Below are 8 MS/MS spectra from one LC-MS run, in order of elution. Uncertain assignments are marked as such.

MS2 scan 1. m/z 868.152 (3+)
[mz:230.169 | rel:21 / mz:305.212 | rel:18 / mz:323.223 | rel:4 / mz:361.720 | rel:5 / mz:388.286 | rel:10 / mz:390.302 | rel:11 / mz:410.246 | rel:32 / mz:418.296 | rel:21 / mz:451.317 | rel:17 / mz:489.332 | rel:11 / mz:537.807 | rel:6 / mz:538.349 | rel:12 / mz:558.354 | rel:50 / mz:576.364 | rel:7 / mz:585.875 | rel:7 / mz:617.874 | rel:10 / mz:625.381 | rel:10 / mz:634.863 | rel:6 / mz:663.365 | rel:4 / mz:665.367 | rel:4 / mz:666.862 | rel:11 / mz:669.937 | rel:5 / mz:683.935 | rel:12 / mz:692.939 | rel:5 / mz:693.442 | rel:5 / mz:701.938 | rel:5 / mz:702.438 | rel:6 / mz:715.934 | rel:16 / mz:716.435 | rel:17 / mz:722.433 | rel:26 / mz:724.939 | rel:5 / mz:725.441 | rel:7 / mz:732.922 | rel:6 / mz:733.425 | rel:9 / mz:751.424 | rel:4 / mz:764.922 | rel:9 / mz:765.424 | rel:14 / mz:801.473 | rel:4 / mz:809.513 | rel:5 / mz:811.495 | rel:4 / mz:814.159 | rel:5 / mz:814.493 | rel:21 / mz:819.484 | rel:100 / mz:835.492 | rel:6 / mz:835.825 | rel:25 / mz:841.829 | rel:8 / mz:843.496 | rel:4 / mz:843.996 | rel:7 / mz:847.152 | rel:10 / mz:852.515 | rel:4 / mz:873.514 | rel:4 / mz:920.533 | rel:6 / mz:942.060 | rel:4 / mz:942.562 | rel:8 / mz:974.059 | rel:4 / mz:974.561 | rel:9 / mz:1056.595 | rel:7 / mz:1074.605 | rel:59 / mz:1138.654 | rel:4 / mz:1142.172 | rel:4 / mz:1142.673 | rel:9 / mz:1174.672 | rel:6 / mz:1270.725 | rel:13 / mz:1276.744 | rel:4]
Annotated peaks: [(819.484, "y5"), (1074.605, "y8"), (558.354, "b3-H3PO4"), (410.246, "y5^2+"), (722.433, "y4"), (418.296, "b1"), (305.212, "whole tag"), (716.435, "b8-H3PO4^2+ iso1"), (451.317, "y1"), (715.934, "b8-H3PO4^2+"), (765.424, "b8^2+ iso1"), (1270.725, "y10"), (538.349, "y2"), (390.302, "a1"), (666.862, "b6^2+"), (489.332, "b2"), (617.874, "b6-H3PO4^2+"), (625.381, "y3"), (974.561, "y13^2+ iso1"), (764.922, "b8^2+"), (942.562, "y13-CH4SO^2+ iso1"), (843.996, "b11-H3PO4^2+ iso1"), (1056.595, "y8-H2O"), (920.533, "y6"), (835.492, "prec-H3PO4^3+"), (537.807, "y8^2+"), (361.720, "y4^2+"), (873.514, "int PM(ox)K(tmtpro)PV"), (974.059, "y13^2+"), (942.060, "y13-CH4SO^2+"), (843.496, "b11-H3PO4^2+"), (801.473, "y5-H2O")]
Top hit: (tmtpro)-LAS(ph)PM(ox)K(tmtpro)PVPGTPPSSK(tmtpro) [0.99]
Order not shown by the fragments: P4-K6, P7-V8, P9-G10

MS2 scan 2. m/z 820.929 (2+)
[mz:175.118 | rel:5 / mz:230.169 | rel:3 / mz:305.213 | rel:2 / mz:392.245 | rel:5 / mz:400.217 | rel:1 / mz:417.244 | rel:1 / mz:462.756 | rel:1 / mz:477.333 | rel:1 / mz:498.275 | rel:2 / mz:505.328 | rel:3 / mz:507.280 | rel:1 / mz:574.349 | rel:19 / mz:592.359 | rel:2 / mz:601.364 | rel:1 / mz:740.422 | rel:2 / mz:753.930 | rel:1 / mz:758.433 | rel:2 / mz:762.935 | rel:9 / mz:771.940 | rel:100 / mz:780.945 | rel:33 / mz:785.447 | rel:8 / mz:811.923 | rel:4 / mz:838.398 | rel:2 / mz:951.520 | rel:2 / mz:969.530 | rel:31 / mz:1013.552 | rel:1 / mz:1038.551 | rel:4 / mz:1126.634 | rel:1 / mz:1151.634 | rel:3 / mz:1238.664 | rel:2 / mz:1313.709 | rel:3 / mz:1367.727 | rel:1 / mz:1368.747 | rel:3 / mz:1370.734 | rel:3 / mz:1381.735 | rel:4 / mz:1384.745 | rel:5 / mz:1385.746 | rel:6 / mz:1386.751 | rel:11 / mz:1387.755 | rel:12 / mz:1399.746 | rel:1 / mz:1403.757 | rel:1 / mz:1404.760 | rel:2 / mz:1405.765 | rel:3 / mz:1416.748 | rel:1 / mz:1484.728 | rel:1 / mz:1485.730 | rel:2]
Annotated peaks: [(771.940, "prec-H3PO4^2+"), (969.530, "y9"), (574.349, "b3-H3PO4"), (785.447, "y7"), (392.245, "b1"), (175.118, "y1"), (811.923, "prec-H2O^2+"), (1038.551, "y10-H3PO4"), (1151.634, "y11-H3PO4"), (505.328, "b2"), (951.520, "y9-H2O"), (838.398, "b5-H2O"), (758.433, "b5-H3PO4"), (305.213, "whole tag"), (1013.552, "b8-H3PO4"), (1126.634, "b9-H3PO4"), (417.244, "y3"), (477.333, "a2"), (601.364, "y5"), (400.217, "y3-NH3")]
Top hit: (tmtpro)-SIS(ph)PSPSAILER [0.95]
Order not shown by the fragments: P4-S5, P6-S7, A8-I9, L10-E11

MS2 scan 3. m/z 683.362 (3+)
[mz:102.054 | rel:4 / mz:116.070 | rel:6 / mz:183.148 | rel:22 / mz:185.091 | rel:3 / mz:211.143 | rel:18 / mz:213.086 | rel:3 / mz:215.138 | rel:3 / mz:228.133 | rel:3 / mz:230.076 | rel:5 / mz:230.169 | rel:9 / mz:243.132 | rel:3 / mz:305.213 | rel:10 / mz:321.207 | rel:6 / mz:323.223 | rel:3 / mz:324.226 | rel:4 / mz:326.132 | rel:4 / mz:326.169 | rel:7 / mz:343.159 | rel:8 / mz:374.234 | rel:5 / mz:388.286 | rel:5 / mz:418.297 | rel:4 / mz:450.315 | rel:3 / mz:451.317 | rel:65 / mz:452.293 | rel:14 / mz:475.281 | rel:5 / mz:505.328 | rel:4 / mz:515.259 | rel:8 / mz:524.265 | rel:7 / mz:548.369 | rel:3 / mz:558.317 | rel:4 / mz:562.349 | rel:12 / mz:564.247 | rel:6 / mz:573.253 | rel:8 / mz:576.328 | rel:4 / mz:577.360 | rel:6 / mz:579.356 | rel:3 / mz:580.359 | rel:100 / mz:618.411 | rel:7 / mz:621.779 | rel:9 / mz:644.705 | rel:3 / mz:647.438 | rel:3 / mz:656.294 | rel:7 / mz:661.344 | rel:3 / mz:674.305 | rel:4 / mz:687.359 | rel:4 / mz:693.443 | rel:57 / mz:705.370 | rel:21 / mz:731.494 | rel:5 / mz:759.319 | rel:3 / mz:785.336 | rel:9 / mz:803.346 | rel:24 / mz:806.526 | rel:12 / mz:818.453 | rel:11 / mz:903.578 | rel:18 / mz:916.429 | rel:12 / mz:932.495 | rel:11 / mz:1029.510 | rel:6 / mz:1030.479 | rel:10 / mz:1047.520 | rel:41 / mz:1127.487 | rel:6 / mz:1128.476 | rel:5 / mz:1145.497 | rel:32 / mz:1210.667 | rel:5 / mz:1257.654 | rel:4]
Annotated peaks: [(580.359, "y2"), (451.317, "y1"), (693.443, "y3"), (1047.520, "b7-H3PO4"), (1145.497, "b7"), (803.346, "b4"), (183.148, "int PL-CO"), (705.370, "b4-H3PO4"), (903.578, "y5"), (211.143, "int PL"), (452.293, "y5^2+"), (562.349, "y2-H2O"), (916.429, "b5"), (806.526, "y4"), (932.495, "b6-H3PO4"), (818.453, "b5-H3PO4"), (1030.479, "b6"), (305.213, "whole tag"), (785.336, "b4-H2O"), (573.253, "b2"), (343.159, "int LND"), (656.294, "b3-H2O"), (326.169, "int DPL"), (1127.487, "b7-H2O"), (230.076, "int ND"), (475.281, "b2-H3PO4"), (1128.476, "b7-NH3"), (576.328, "b3-H3PO4"), (102.054, "immonium E"), (558.317, "y7-NH3^2+"), (674.305, "b3"), (1257.654, "b9-H3PO4"), (324.226, "int PLI"), (228.133, "int LN"), (213.086, "int DP"), (215.138, "int EL-CO"), (185.091, "int DP-CO"), (243.132, "int EL")]
Top hit: (tmtpro)-S(ph)TTELNDPLIEK(tmtpro) [0.95]
Order not shown by the fragments: S1-T2

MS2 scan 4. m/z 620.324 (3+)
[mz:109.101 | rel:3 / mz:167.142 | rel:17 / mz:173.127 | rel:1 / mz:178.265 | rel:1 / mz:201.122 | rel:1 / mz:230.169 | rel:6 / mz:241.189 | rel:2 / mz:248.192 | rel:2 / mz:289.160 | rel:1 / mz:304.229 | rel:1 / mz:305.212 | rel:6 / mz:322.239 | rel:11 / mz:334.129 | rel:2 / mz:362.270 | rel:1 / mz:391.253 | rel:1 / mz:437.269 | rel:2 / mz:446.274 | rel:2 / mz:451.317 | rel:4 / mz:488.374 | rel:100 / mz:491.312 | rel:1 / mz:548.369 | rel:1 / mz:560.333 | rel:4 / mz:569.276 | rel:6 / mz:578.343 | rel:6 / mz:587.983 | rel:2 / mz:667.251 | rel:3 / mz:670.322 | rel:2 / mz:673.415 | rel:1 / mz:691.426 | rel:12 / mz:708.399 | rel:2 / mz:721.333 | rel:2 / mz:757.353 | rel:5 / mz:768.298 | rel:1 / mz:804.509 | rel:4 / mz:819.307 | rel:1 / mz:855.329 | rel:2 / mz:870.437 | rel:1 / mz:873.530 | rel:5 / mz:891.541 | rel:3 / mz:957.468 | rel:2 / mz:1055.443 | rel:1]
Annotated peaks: [(691.426, "b4"), (569.276, "y5-H3PO4"), (305.212, "whole tag"), (578.343, "b3"), (873.530, "b6-H2O"), (757.353, "y7-H3PO4"), (560.333, "b3-H2O"), (804.509, "b5"), (667.251, "y5"), (891.541, "b6"), (855.329, "y7"), (670.322, "y6-H3PO4"), (957.468, "y9-H3PO4"), (334.129, "y5^2+"), (673.415, "b4-H2O"), (768.298, "y6"), (870.437, "y8-H3PO4"), (491.312, "b2"), (1055.443, "y9"), (289.160, "y2")]
Top hit: (tmtpro)-SVSLLSLSTPNS(ph)NR [0.98]
Order not shown by the fragments: S1-V2, P10-S12, N13-R14

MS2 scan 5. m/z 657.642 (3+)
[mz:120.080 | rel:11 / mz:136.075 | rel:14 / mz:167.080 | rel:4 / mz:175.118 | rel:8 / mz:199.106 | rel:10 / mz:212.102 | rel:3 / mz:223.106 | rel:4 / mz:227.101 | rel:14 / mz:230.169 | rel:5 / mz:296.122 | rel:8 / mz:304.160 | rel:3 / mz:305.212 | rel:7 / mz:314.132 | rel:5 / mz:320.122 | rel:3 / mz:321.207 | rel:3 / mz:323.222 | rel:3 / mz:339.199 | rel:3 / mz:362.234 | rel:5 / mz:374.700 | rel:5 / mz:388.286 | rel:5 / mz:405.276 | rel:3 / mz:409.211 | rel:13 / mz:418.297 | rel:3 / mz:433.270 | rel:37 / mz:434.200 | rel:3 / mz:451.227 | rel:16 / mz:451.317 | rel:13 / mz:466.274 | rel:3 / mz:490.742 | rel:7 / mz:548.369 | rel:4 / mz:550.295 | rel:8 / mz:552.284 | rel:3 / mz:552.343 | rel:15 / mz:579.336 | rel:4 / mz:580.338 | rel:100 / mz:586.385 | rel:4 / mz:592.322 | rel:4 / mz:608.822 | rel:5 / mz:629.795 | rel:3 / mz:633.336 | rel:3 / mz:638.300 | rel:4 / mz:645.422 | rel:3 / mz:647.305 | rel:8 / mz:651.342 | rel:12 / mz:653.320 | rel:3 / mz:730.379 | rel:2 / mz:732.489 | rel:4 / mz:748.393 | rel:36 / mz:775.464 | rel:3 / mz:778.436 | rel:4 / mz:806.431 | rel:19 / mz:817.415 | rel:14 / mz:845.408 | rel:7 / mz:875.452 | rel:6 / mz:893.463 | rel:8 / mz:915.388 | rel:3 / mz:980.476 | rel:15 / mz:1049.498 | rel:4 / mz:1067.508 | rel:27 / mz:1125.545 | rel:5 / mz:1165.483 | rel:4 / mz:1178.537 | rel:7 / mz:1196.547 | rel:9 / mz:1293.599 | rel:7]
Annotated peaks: [(580.338, "b3"), (433.270, "b2"), (748.393, "y6"), (1067.508, "y9-H3PO4"), (806.431, "b5"), (451.227, "y3"), (552.343, "a3"), (980.476, "y8-H3PO4"), (817.415, "y7-H3PO4"), (136.075, "immonium Y"), (227.101, "int PE"), (409.211, "y7-H3PO4^2+"), (651.342, "y5"), (120.080, "immonium F"), (199.106, "int PT"), (1196.547, "y10-H3PO4"), (175.118, "y1"), (893.463, "b6"), (647.305, "y11-H3PO4^2+"), (550.295, "y4"), (296.122, "int PES-H2O"), (305.212, "whole tag"), (490.742, "y8-H3PO4^2+"), (1293.599, "y11-H3PO4"), (875.452, "b6-H2O"), (374.700, "y6^2+"), (314.132, "int PES"), (1125.545, "b8-H3PO4"), (362.234, "b1"), (778.436, "a5"), (1165.483, "y9"), (304.160, "y2"), (405.276, "a2"), (434.200, "y3-NH3"), (915.388, "y7"), (633.336, "y5-H2O"), (730.379, "y6-H2O")]
Top hit: (tmtpro)-GAFPESYS(ph)PTVFER [0.99]
Order not shown by the fragments: P4-E5

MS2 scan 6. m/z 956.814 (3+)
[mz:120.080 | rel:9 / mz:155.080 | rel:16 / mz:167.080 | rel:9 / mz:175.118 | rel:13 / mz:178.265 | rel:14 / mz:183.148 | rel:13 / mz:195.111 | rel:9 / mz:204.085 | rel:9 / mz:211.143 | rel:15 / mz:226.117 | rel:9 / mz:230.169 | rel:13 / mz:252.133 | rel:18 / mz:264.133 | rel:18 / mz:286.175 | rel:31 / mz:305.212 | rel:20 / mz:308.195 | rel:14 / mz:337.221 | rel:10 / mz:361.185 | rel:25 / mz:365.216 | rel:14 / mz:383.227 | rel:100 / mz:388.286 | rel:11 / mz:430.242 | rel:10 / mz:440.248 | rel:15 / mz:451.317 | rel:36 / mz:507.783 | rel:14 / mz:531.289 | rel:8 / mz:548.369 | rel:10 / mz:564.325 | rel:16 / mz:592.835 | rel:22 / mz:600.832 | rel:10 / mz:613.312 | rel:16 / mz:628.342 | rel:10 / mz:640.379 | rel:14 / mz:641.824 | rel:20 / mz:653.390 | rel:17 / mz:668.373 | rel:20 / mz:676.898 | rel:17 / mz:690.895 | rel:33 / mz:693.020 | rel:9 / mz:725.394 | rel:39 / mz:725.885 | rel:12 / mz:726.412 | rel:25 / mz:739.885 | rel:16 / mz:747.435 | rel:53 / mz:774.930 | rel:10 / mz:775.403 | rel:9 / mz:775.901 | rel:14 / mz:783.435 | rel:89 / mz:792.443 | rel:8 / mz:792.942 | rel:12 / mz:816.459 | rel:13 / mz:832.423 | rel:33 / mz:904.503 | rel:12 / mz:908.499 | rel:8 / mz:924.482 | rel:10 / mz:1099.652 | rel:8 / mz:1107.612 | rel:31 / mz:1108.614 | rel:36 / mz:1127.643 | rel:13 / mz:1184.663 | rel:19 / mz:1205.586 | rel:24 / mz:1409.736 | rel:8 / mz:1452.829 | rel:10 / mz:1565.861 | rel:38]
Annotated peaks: [(383.227, "y4"), (783.435, "b13-H3PO4^2+"), (747.435, "y8"), (1565.861, "b13-H3PO4"), (1108.614, "y12-H3PO4 iso1"), (832.423, "b13^2+"), (690.895, "b11-H3PO4^2+"), (1107.612, "y12-H3PO4"), (286.175, "y3"), (726.412, "b12-H3PO4^2+"), (1205.586, "y12"), (592.835, "b9-H3PO4^2+"), (305.212, "whole tag"), (641.824, "b9^2+"), (1184.663, "b9-H3PO4"), (252.133, "int GPP"), (155.080, "int GP"), (613.312, "b8^2+"), (564.325, "b8-H3PO4^2+"), (739.885, "b11^2+"), (211.143, "int PL"), (440.248, "y5"), (365.216, "y4-H2O"), (775.901, "b12^2+ iso1"), (507.783, "b7-H3PO4^2+"), (308.195, "int PPL"), (1127.643, "b8-H3PO4"), (816.459, "y9-H3PO4"), (183.148, "int PL-CO"), (775.403, "b12^2+"), (195.111, "int PP")]
Top hit: (tmtpro)-S(ph)RPTSQALGPVANPPPS(ph)PPLGPPLG [0.40]; alternatively (tmtpro)-SRPTS(ph)QALGPVANPPPS(ph)PPLGPPLG [0.35]; alternatively (tmtpro)-SRPT(ph)SQALGPVANPPPS(ph)PPLGPPLG [0.15]; alternatively anything else [0.10]

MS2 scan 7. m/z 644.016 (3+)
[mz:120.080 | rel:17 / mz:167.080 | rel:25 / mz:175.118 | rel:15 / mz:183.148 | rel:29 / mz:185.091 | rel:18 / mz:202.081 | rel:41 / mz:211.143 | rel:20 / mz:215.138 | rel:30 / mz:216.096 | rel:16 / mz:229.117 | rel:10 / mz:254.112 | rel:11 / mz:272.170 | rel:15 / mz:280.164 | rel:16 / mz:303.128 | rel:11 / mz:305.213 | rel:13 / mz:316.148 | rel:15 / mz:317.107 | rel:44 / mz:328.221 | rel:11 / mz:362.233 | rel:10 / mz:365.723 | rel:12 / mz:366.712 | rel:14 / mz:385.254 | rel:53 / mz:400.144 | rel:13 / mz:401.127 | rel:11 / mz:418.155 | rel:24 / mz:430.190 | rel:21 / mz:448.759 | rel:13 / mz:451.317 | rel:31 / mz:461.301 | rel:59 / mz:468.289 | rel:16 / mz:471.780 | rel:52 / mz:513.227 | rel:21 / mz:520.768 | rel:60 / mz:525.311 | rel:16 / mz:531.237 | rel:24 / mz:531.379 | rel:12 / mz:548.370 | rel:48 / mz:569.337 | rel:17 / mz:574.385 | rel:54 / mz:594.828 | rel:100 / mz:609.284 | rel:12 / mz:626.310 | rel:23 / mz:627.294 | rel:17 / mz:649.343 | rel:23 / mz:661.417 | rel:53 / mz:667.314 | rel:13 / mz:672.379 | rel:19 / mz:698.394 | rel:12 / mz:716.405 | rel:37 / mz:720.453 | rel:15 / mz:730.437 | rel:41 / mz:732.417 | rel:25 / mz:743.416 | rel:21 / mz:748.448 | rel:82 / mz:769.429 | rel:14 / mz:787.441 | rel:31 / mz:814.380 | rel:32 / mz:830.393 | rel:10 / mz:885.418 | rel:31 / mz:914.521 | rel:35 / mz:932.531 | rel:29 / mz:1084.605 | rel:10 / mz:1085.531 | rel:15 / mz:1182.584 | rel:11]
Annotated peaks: [(748.448, "b5"), (461.301, "b2"), (574.385, "b3"), (385.254, "y3"), (661.417, "b4"), (730.437, "b5-H2O"), (716.405, "y6-H3PO4"), (914.521, "b7-H2O"), (814.380, "y6"), (787.441, "y7-H3PO4"), (885.418, "y7"), (183.148, "int PI-CO"), (932.531, "b7"), (167.080, "int SP-H2O"), (626.310, "y11-H2O^2+"), (211.143, "int PI"), (185.091, "int SP"), (569.337, "y5-H3PO4"), (120.080, "immonium F"), (468.289, "y4-H3PO4"), (1085.531, "y9"), (720.453, "a5"), (175.118, "y1"), (667.314, "y5"), (305.213, "whole tag"), (1182.584, "y10"), (1084.605, "y10-H3PO4"), (362.233, "b1")]
Top hit: (tmtpro)-GVLSSPSLAFTT(ph)PIR [0.98]
Order not shown by the fragments: T11-T12, P13-I14

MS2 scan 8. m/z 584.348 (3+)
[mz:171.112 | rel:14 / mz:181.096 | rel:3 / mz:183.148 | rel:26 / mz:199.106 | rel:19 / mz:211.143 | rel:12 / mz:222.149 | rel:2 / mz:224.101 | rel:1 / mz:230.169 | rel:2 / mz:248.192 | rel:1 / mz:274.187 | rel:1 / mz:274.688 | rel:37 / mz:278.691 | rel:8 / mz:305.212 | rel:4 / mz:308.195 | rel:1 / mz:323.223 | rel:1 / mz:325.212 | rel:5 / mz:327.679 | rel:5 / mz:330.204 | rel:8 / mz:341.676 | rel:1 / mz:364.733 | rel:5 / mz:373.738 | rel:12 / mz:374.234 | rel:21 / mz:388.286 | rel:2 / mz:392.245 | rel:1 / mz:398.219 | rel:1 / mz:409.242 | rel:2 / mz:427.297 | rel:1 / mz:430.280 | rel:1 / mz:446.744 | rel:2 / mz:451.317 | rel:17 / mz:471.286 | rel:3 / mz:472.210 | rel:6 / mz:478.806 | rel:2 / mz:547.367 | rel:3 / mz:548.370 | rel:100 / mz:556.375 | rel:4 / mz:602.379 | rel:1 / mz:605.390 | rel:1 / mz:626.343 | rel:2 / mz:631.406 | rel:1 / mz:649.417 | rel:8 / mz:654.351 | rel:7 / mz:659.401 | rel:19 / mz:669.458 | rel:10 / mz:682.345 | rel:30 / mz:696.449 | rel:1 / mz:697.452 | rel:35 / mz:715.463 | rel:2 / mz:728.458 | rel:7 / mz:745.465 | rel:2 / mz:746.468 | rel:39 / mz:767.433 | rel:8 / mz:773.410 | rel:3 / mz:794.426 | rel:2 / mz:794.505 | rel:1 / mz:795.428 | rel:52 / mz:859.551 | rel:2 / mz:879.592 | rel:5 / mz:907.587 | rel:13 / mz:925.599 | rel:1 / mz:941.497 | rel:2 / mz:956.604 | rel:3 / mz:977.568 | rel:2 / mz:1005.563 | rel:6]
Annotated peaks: [(548.370, "y2"), (795.428, "b4"), (746.468, "y4"), (274.688, "y2^2+"), (697.452, "b4-H3PO4"), (682.345, "b3"), (183.148, "int PL-CO"), (199.106, "int PT"), (451.317, "y1"), (171.112, "int PT-CO"), (907.587, "b6-H3PO4"), (373.738, "y4^2+"), (211.143, "int PL"), (767.433, "a4"), (649.417, "y3"), (654.351, "a3"), (728.458, "y4-H2O"), (1005.563, "b6"), (472.210, "b1"), (325.212, "y3^2+"), (364.733, "y4-H2O^2+"), (305.212, "whole tag"), (181.096, "int PT-H2O"), (956.604, "y6"), (471.286, "b2-H3PO4"), (409.242, "int PLPT"), (478.806, "y6^2+"), (859.551, "y5"), (977.568, "a6"), (631.406, "y3-H2O"), (430.280, "y5^2+"), (794.505, "b5-H3PO4"), (308.195, "int PLP")]
Top hit: (tmtpro)-S(ph)PLLPLPTPK(tmtpro) [0.99]
Order not shown by the fragments: P2-L3

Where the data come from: Sample details: fraction: 7. Proteolysis was carried out with trypsin. Which fragmentation method? HCD.